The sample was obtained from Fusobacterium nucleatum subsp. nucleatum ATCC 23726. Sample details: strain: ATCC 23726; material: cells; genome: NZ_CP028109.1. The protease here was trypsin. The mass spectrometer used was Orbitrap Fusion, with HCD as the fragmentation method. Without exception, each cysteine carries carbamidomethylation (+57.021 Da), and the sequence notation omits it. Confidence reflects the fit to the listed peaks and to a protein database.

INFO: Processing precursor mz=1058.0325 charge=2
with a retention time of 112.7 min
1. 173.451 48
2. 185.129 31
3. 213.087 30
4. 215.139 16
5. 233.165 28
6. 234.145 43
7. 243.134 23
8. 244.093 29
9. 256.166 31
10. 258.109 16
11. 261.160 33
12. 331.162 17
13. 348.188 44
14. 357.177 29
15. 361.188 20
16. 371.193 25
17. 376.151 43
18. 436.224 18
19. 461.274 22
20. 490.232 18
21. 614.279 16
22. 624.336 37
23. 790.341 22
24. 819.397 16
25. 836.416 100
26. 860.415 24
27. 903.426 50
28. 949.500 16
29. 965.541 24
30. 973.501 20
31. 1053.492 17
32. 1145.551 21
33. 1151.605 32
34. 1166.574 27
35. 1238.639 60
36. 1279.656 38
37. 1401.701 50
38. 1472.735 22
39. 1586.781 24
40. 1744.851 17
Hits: {"KEGFGYELELIPDYLNSK": "very likely, 90%"}
Mods: none; Theoretical neutral mass: 2114.0572 Da; Precursor error: -3.2 ppm; Matched intensity: 35%; Bond coverage: 7 of 17; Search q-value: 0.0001; Residues the ladder does not order: K1-E9, P12-D13, S17-K18
Assigned peaks:
ion	m/z
y2	234.145
y3	348.188
y4	461.274
y5	624.336
y7	836.416
y8	949.500
b9	1053.492
b10	1166.574
b11	1279.656
y3-NH3	331.162
y7-NH3	819.397
internal PDY	376.151